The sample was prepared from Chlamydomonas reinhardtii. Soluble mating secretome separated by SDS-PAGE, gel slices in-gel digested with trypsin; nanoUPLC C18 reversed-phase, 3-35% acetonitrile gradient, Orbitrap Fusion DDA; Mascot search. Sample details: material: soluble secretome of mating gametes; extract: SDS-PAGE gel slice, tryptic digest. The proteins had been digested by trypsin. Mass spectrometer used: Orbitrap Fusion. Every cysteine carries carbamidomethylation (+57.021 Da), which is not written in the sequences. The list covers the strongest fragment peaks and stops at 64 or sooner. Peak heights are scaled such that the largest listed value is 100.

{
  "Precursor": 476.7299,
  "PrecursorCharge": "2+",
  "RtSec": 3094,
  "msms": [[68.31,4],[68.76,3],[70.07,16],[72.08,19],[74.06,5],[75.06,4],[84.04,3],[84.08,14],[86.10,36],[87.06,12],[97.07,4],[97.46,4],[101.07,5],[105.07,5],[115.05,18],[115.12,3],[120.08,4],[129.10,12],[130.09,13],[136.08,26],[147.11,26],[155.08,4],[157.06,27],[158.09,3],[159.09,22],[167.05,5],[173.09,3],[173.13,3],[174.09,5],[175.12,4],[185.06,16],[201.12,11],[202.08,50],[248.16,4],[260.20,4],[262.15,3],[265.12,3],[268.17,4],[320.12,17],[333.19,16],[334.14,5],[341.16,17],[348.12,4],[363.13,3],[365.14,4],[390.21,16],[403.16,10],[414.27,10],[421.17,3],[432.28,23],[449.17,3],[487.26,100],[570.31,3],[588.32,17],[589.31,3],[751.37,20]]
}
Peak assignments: {"y1 +K": 147.11, "y2 +W": 333.19, "y3 +G": 390.21, "y4 +P": 487.26, "y5 +T": 588.32, "y6 +Y": 751.37, "b2 +SN": 202.08, "b3 +Y": 365.14, "y1-H2O": 129.10, "y1-NH3": 130.09, "y5-H2O": 570.31, "b2-NH3": 185.06, "b3-NH3": 348.12, "b4-NH3": 449.17, "a2": 174.09, "PG internal": 155.08, "YT internal": 265.12, "PGW internal": 341.16, "P immonium": 70.07, "T immonium": 74.06, "K-NH3 immonium": 84.08, "N immonium": 87.06, "Y immonium": 136.08, "W immonium": 159.09}
Proposed sequence: SNYTPGWK
How sure: almost certain, 99%
Modifications: none; Formula: C44H61N11O13; Monoisotopic mass: 951.4450 Da; Share of listed intensity explained: 62%; Bond coverage: 6 of 7; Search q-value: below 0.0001; Organism: Chlamydomonas reinhardtii; Order not shown by the fragments: S1-N2